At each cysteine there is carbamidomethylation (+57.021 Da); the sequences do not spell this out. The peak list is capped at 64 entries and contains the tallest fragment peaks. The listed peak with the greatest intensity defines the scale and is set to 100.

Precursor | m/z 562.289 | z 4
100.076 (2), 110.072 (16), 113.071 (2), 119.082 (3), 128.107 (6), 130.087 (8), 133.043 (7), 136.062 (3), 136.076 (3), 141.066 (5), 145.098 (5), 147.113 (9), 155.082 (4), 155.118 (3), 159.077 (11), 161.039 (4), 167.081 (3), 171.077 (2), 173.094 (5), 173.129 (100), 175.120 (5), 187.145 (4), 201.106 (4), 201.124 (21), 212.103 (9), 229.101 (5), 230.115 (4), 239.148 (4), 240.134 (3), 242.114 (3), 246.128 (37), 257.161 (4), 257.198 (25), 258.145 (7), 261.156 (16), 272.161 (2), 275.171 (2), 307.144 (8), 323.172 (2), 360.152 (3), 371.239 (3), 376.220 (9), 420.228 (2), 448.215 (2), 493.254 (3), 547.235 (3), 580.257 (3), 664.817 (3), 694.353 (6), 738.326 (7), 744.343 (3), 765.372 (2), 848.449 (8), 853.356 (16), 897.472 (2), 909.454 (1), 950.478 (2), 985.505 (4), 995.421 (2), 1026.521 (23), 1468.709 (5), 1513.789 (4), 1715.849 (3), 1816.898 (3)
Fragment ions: 147.113 (y1) | 275.171 (y2) | 376.220 (y3) | 848.449 (y8) | 985.505 (y9) | 493.254 (y9^2) | 1513.789 (y14) | 1715.849 (y16) | 1816.898 (y17) | 201.124 (b2) | 272.161 (b3) | 130.087 (y1-NH3) | 257.161 (y2-H2O) | 258.145 (y2-NH3) | 1468.709 (b15-NH3) | 173.129 (a2) | 141.066 (internal-AS-H2O) | 159.077 (internal-AS) | 212.103 (internal-TQ-H2O) | 230.115 (internal-TQ) | 360.152 (internal-SSNA) | 110.072 (imm(H))
Peptide: SLASATSDGKETLHSSNAITQK, 90%
Mods: none
Formula: C92H156N28O37
Calculated mass: 2245.1186 Da
Bonds covered: 10 of 21
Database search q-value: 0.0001
From protein: Methyl-accepting chemotaxis protein (HMPREF9195_00228, A0AA87TFH6)
Position in protein: 468-489
Measured neutral mass: 2245.127 Da
Order not fixed by the main ion series: S1-L2, S4-A5, S7-D8, G9-L13, S15-I19

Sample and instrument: The sample: organism: Treponema sp. T19; material: cell pellet. For digestion, trypsin was used. The experiment used Q Exactive as its mass spectrometer.